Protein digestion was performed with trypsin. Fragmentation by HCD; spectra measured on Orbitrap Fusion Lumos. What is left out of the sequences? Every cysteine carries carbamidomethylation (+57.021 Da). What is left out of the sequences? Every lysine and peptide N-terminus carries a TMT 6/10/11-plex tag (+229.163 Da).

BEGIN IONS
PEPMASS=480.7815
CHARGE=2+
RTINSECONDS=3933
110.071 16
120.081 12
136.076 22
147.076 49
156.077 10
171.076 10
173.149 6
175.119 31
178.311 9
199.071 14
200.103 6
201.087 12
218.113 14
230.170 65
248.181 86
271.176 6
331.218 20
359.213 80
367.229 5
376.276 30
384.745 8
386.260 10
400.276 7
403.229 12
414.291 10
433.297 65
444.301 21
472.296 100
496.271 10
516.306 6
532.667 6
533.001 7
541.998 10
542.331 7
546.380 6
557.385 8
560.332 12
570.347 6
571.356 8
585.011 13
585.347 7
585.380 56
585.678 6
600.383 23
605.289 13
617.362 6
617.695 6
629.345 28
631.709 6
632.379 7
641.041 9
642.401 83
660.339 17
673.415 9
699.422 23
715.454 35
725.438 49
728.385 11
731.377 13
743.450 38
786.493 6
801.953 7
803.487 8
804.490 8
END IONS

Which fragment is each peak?
y(1) (147.076), y(2)-18 (200.103), y(2)-17 (201.087), y(2) (218.113), whole tag (230.170), a(1) (331.218), b(1) (359.213), a(2) (444.301), b(2) (472.296), a(3) (557.385), b(3) (585.380), b(4) (642.401), a(5) (715.454), b(5)-18 (725.438), b(5) (743.450)

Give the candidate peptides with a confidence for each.
EILGTAQ (prob. 98%)

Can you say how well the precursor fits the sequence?
Referenced to the computed m/z of 480.7818, the error is -0.6 ppm.